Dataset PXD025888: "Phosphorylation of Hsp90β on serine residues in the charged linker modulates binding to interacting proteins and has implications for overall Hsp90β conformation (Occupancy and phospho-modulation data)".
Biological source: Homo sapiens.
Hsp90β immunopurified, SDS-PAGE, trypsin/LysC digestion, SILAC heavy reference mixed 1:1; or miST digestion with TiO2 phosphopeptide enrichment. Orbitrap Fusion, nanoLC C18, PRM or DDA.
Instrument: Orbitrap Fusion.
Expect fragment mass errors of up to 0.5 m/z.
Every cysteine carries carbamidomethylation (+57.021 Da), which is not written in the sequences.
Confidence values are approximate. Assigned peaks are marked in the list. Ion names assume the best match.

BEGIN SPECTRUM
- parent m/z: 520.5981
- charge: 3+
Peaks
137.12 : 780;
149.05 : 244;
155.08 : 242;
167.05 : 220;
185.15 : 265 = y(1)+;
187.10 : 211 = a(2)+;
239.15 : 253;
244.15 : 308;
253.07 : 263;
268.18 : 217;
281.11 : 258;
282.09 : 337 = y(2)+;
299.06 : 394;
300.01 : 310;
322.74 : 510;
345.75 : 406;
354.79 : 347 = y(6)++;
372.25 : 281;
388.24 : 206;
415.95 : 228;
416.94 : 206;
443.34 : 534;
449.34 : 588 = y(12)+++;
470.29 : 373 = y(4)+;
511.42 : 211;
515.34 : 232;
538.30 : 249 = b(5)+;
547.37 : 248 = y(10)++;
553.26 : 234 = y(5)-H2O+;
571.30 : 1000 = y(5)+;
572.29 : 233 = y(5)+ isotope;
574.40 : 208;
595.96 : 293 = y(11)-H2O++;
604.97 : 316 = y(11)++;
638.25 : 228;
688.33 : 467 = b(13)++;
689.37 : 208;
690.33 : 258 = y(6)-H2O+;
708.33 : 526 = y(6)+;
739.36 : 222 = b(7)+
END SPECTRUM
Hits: {"LTHDASNIHTSTPR[Label:13C(6)15N(4)]": "99%"}
PTMs: a heavy SILAC label on R14
Molecular formula: C58[13C]6H104N18[15N]4O23
Theoretical neutral mass: 1558.7727 Da
Precursor error: -0.2 ppm
Share of listed intensity explained: 47%
Backbone bonds with an ion: 10 of 13
Protein's organism: Homo sapiens
Residues the ladder does not order: L1-T2, S6-N7, S11-T12